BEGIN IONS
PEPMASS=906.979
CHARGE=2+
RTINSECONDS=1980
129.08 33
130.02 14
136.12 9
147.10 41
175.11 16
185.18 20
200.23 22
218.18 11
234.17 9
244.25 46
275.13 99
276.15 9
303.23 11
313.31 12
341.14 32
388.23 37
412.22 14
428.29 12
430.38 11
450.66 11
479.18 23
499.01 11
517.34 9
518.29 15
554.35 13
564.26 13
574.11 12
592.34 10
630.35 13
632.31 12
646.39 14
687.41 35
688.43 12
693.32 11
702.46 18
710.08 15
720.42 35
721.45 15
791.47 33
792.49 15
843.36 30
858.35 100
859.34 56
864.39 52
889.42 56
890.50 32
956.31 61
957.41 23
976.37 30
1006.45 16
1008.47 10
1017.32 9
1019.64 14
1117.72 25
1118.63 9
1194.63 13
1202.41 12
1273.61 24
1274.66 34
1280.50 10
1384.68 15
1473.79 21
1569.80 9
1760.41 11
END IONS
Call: VLQAQGVEVPSKDSMPK
Assignment confidence: 0.99
Modifications: none
Formula: C78H133N21O26S
Calculated monoisotopic mass: 1811.9451 Da
Explained intensity: 23%
Backbone bonds with an ion: 6 of 16
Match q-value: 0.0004
Taxon: Xenopus laevis
Precursor neutral mass: 1811.943 Da
Peak identities: 889.42: y8 | 244.25: y2 | 147.10: y1 | 129.08: y1-H2O | 341.14: b3 | 890.50: y8+i | 1273.61: y12 | 185.18: a2 | 1384.68: y13-NH3 | 412.22: b4 | 313.31: a3 | 1569.80: b15

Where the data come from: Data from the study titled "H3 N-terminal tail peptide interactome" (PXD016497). Taxonomy: Xenopus laevis. Sample conditions: material: egg extract; extract: biotinylated H3.3 N-terminal tail peptide pull-down, streptavidin beads. Proteins were proteolysed with trypsin. Acquisition: HCD on Orbitrap Fusion. Low-resolution MS/MS; allow 0.5 m/z on fragment masses.